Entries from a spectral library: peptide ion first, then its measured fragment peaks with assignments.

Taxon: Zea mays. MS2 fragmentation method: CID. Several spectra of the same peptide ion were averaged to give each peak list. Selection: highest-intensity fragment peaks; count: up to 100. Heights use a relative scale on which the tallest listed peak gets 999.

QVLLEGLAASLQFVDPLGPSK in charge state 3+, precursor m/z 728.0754
(228.096,211) (299.166,102) (341.217,295)[b3] (344.150,143) (353.173,115) (356.180,178)
(375.830,183) (377.729,137) (383.185,172)[int(DPLG)] (385.170,134) (391.235,143) (399.242,166)
(403.230,132) (407.207,138) (409.269,226) (410.281,112) (426.298,175) (448.756,174)
(455.293,150) (460.177,132) (466.255,141) (470.284,174) (471.211,127) (474.196,115)
(486.227,144) (487.278,157) (488.797,115) (491.312,120) (501.294,118)[y5] (505.279,123)
(514.309,134) (515.236,160) (515.813,249) (547.250,117) (583.342,141)[b5] (589.366,160)
(594.302,123) (598.345,999)[y6] (603.301,223) (612.336,157) (612.364,129)[a6] (640.368,237)[b6]
(641.362,248) (655.294,115) (656.320,118) (657.198,168) (664.323,177) (672.321,102)
(678.368,138) (680.379,107) (686.339,112) (700.827,117) (709.339,113) (713.370,568)[y7]
(724.440,186) (730.393,186) (731.438,126) (737.417,257) (753.434,238)[b7] (770.401,175)
(772.460,112) (797.397,117) (799.377,124) (804.161,231) (812.435,489)[y8] (824.471,254)[b8]
(827.548,108) (828.456,137) (829.433,123) (844.522,110) (856.531,148) (857.445,119)
(865.461,276) (881.552,117) (895.520,595)[b9] (896.473,108) (907.484,150) (927.492,113)
(942.574,154) (955.550,112) (959.500,946)[y9] (962.683,177) (968.561,102) (971.028,158)
(993.506,102) (1006.847,163) (1007.588,244) (1031.537,220) (1058.529,135) (1059.506,336)
(1066.522,127) (1071.541,104) (1073.565,134) (1075.056,187) (1078.618,118) (1085.577,118)
(1087.572,191)[y10] (1088.559,419) (1104.632,229) (1191.593,108)
Assignment confidence: 0.98